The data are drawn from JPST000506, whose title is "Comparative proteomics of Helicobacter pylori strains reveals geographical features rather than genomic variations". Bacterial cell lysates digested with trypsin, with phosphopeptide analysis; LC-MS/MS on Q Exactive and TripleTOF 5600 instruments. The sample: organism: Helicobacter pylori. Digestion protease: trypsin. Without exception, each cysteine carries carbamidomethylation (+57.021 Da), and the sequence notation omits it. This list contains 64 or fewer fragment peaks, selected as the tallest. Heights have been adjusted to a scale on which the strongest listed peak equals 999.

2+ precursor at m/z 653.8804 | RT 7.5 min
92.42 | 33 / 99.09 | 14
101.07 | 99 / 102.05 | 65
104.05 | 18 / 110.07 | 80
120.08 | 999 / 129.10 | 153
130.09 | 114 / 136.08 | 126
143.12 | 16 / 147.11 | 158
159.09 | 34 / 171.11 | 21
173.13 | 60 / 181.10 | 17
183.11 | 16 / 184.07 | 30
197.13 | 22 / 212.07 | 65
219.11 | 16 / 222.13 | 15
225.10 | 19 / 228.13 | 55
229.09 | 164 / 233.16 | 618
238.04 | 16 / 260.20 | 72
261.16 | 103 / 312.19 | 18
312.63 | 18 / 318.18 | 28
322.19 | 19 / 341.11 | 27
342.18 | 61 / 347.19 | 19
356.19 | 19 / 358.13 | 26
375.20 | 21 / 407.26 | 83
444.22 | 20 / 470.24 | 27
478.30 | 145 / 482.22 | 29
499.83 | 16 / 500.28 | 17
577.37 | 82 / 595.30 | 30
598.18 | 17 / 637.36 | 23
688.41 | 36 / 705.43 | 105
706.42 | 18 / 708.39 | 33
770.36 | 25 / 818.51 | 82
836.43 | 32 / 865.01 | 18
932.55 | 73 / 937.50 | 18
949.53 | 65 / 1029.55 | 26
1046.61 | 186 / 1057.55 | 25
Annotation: y1 +K at 147.11 | y2 +L at 260.20 | y3 +F at 407.26 | y4 +A at 478.30 | y5 +V at 577.37 | y6 +Q at 705.43 | y7 +L at 818.51 | y8 +N at 932.55 | y9 +N at 1046.61 | b2 +FI at 261.16 | b3 +N at 375.20 | y1-H2O at 129.10 | y1-NH3 at 130.09 | y6-NH3 at 688.41 | b9-H2O at 1029.55 | a2 at 233.16 | internal VA-CO at 143.12 | internal VA at 171.11 | internal AF at 219.11 | internal IN at 228.13 | internal VAF at 318.18 | internal INN at 342.18 | internal NLQ at 356.19 | internal NNLQ at 470.24 | imm Q at 101.07 | imm F at 120.08 | y6 isotope at 706.42
Possible identities:
- FINNLQVAFLK - long shot, 35%
- FINNLQVAFIK - long shot, 30%
- FINNIQVAFLK - long shot, 30%
I/L variants: identical fragment masses.
Further peaks fit a co-eluting peptide: NNELQLLCFR (2+), giving b2 at 229.09 | y2 at 322.19 | b3 at 358.13 | y3 at 482.22 | y4 at 595.30 | y5 at 708.39 | y6 at 836.43 | y7 at 949.53